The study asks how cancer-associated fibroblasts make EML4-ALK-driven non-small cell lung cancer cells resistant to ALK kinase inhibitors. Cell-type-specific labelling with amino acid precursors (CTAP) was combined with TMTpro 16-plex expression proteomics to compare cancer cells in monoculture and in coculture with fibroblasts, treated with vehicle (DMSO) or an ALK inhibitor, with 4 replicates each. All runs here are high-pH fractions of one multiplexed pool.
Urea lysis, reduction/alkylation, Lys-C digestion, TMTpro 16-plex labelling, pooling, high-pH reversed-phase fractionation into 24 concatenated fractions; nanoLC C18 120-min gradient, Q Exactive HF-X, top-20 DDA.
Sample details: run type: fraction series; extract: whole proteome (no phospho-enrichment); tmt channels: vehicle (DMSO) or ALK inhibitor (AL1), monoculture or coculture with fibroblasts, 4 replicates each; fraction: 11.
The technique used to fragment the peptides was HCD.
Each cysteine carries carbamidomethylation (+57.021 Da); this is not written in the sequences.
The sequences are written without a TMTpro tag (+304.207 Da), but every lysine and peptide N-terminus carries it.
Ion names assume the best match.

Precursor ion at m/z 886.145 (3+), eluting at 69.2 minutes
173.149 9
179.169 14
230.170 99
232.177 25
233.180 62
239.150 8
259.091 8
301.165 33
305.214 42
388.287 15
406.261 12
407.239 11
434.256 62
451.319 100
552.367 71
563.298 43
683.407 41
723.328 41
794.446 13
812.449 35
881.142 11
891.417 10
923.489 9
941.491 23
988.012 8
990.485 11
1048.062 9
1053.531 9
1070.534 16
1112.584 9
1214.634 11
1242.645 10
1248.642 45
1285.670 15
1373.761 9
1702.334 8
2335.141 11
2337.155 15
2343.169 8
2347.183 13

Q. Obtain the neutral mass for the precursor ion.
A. 2655.413 Da [(m/z − 1.00728) × 3].

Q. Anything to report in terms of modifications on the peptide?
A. The answer is no.

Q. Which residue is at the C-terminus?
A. Lysine, symbol K.

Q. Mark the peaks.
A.
  451.319 y1
  552.367 y2
  683.407 y3
  812.449 y4
  941.491 y5
  1070.534 y6
  434.256 b1
  563.298 b2
  723.328 b3
  891.417 b5
  990.485 b6
  794.446 y4-H2O
  923.489 y5-H2O
  1242.645 b8-NH3
  406.261 a1
  259.091 internal EE
  305.214 tag ion

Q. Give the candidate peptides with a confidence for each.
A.
1. EECPAVRLITLEEEMTK: very high, 99%

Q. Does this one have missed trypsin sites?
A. Number missed: 1, directly after R7.

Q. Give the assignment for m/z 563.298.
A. The annotation at m/z 563.298 is b2, which stands for the first 2 residues (EE), charge 1+.